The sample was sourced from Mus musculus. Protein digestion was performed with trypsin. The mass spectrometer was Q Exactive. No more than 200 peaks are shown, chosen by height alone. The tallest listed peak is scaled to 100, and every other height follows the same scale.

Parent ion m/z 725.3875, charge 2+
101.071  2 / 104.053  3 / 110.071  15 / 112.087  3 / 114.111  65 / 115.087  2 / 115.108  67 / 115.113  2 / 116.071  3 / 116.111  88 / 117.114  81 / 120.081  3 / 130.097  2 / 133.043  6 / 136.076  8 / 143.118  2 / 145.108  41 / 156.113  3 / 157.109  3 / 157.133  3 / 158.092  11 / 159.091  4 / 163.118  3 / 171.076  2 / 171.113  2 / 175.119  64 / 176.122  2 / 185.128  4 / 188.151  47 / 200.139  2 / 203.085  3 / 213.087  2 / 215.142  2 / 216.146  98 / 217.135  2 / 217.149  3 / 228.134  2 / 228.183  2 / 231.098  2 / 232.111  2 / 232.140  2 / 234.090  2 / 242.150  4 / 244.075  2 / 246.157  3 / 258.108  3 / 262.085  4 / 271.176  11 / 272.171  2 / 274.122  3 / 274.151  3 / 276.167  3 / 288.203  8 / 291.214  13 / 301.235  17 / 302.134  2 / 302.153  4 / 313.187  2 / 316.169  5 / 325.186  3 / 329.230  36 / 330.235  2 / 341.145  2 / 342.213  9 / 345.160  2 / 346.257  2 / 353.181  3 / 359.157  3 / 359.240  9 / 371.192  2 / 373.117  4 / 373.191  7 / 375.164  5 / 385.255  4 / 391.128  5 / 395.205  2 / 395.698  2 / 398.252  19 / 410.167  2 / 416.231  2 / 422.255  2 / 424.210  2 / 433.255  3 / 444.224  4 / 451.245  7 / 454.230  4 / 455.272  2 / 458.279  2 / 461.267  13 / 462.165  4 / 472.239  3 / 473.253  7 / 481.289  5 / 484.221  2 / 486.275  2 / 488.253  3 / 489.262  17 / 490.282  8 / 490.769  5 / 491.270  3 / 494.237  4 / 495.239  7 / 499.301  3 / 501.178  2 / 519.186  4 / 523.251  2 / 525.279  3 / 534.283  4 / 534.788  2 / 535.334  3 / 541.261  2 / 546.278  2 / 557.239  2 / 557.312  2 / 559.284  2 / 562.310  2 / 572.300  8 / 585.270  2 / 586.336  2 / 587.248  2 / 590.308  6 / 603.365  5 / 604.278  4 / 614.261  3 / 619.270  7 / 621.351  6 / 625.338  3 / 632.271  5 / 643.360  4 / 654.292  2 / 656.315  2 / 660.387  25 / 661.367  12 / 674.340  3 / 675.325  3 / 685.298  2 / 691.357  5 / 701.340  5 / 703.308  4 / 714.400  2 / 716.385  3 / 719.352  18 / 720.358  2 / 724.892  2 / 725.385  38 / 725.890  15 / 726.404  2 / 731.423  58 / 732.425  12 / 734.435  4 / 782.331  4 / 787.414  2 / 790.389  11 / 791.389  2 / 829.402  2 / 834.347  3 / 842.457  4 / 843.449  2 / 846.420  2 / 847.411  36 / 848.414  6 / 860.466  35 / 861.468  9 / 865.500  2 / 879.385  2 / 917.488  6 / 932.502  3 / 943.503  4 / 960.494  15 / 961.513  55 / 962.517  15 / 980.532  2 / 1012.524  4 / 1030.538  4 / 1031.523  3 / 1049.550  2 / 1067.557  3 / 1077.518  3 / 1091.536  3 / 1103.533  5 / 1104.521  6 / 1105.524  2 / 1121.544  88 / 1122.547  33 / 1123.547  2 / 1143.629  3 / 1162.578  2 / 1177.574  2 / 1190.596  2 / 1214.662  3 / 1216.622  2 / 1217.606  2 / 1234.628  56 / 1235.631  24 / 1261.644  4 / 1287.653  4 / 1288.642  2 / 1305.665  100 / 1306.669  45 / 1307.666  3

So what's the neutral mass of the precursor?
M = (m/z − 1.00728) × 2 = 1448.760 Da.

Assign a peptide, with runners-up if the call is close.
1. [iTRAQ4plex]-AIC[Carbamidomethyl]TEAGLMALR, 99%

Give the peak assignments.
104.053: imm. M; 112.087: imm. R-NH3; 114.111: reporter; 115.108: reporter; 115.113: reporter; 116.111: reporter; 117.114: reporter; 133.043: imm. C(cam); 143.118: int(GL-CO); 145.108: whole tag; 157.109: y1-H2O; 157.133: int(AL-CO); 158.092: y1-NH3; 171.113: int(GL); 175.119: y1; 176.122: y1 13C; 185.128: int(AL); 188.151: a1; 203.085: int(MA); 213.087: int(TE-H2O); 216.146: b1; 217.149: b1 13C; 231.098: int(TE); 234.090: int(C[Carbamidomethyl]T-CO); 242.150: int(AGL); 244.075: int(C[Carbamidomethyl]T-H2O); 258.108: int(EAG); 262.085: int(C[Carbamidomethyl]T); 271.176: y2-NH3; 274.122: int(IC[Carbamidomethyl]); 288.203: y2; 301.235: a2; 302.134: int(TEA); 302.153: int(GLM); 316.169: int(LMA); 329.230: b2; 330.235: b2 13C; 342.213: y3-NH3; 359.157: int(TEAG); 359.240: y3; 371.192: int(EAGL); 373.117: int(C[Carbamidomethyl]TE-H2O); 373.191: int(AGLM); 391.128: int(C[Carbamidomethyl]TE); 461.267: a3; 462.165: int(C[Carbamidomethyl]TEA); 473.253: y4-NH3; 489.262: b3; 490.282: y4; 562.310: a4; 572.300: b4-H2O; 586.336: y5-NH3; 590.308: b4; 603.365: y5; 643.360: y6-NH3; 660.387: y6; 691.357: a5; 701.340: b5-H2O; 714.400: y7-NH3; 716.385: parent-H2O^2+; 719.352: b5; 720.358: b5 13C; 725.385: parent^2+; 725.890: parent^2+ 13C; 731.423: y7; 732.425: y7 13C; 790.389: b6; 791.389: b6 13C; 829.402: b7-H2O; 842.457: y8-H2O; 847.411: b7; 848.414: b7 13C; 860.466: y8; 861.468: y8 13C; 932.502: a8; 943.503: y9-H2O; 960.494: b8; 961.513: y9; 962.517: y9 13C; 1091.536: b9; 1103.533: y10-H2O; 1104.521: y10-NH3; 1105.524: y10-NH3 13C; 1121.544: y10; 1122.547: y10 13C; 1123.547: y10 13C2; 1162.578: b10; 1216.622: y11-H2O; 1217.606: y11-NH3; 1234.628: y11; 1235.631: y11 13C

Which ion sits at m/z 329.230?
Identity of m/z 329.230: b2 - the first 2 residues (AI), charge 1+.

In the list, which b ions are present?
b1, b2, b3, b4, b5, b6, b7, b8, b9 and b10.